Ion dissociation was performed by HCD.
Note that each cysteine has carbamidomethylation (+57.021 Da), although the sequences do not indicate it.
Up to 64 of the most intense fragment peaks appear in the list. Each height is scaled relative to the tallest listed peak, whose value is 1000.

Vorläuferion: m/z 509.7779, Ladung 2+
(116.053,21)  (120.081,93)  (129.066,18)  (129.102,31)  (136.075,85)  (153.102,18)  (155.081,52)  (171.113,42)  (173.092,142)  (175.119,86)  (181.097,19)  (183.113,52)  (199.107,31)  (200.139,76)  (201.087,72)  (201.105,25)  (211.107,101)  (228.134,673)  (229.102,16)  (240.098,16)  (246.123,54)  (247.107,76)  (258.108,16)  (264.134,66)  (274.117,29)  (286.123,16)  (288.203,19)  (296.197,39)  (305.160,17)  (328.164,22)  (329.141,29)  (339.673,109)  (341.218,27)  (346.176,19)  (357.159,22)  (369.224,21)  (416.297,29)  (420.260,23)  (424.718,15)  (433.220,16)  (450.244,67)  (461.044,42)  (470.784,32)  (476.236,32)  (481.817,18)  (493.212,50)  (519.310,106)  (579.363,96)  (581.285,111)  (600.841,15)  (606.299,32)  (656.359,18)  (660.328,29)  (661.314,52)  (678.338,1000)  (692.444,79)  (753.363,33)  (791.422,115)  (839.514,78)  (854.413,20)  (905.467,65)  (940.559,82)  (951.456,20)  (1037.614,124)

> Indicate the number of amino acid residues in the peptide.
The peptide has 9 residues.

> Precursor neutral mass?
Taking the proton mass 1.00728 off the m/z and then multiplying by 2 gives 1017.541 Da.

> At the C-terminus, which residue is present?
R = arginine.

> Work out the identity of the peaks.
  175.119 y1
  450.244 y4
  581.285 y5
  678.338 y6
  339.673 y6++
  791.422 y7
  905.467 y8
  228.134 b2
  341.218 b3
  305.160 y2-NH3
  433.220 y4-NH3
  661.314 y6-NH3
  211.107 b2-NH3
  420.260 b4-H2O
  200.139 a2
  129.066 internal GA
  201.105 internal PM-CO
  229.102 internal PM
  286.123 internal PMG
  357.159 internal PMGA
  120.081 immonium F

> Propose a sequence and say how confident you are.
INIPMGAFR (99%)

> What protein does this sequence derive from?
Small muscular protein (SMPX, Q9UHP9), residues 18 to 26.

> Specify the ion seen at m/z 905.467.
The signal at m/z 905.467 is annotated y8: the last 8 residues (NIPMGAFR), charge 1+.

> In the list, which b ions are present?
b2 and b3.

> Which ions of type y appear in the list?
y1, y4, y5, y6, y7 and y8.